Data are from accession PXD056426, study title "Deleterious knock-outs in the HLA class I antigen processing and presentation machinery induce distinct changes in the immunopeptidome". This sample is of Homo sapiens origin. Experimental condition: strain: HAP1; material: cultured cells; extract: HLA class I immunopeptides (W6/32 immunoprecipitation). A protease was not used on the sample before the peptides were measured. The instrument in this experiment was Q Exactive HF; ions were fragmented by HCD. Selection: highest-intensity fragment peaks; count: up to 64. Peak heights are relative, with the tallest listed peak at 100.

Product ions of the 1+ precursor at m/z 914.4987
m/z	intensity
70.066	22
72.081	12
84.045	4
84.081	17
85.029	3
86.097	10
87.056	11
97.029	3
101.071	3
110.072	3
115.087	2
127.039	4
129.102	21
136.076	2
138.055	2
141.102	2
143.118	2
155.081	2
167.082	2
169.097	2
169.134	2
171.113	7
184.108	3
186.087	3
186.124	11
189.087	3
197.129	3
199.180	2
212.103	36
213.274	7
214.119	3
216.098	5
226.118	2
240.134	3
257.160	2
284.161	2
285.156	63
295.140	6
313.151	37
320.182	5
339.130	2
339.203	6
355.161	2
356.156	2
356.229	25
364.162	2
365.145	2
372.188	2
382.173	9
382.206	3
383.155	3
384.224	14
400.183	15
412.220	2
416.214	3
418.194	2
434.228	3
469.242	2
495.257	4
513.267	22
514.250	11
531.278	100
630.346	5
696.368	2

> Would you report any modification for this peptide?
No reportable modification.

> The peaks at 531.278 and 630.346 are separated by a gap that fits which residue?
The residue matching the gap of 99.068 is valine (V), residue mass 99.068.

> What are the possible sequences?
VANVPNTSL, 98%

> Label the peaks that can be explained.
ion	m/z
y3	320.18
y4	434.23
y5	531.28
y6	630.35
b2	171.11
b3	285.16
b4	384.22
b7	696.37
y4-18	416.21
y5-18	513.27
y5-17	514.25
a2	143.12
a3	257.16
a4	356.23
internal VP-28	169.13
internal PN-28	184.11
internal AN	186.09
internal NV-28	186.12
internal TS	189.09
internal VP	197.13
internal PN	212.10
internal NV	214.12
internal NT	216.10
internal PNT-18	295.14
internal PNT	313.15
internal ANVP	382.21
internal PNTS	400.18
internal VPNT	412.22
immonium P	70.07
immonium V	72.08
immonium L/I	86.10
immonium N	87.06

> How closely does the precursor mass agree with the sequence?
The mass error is +5.0 ppm, as the calculated m/z is 914.4942.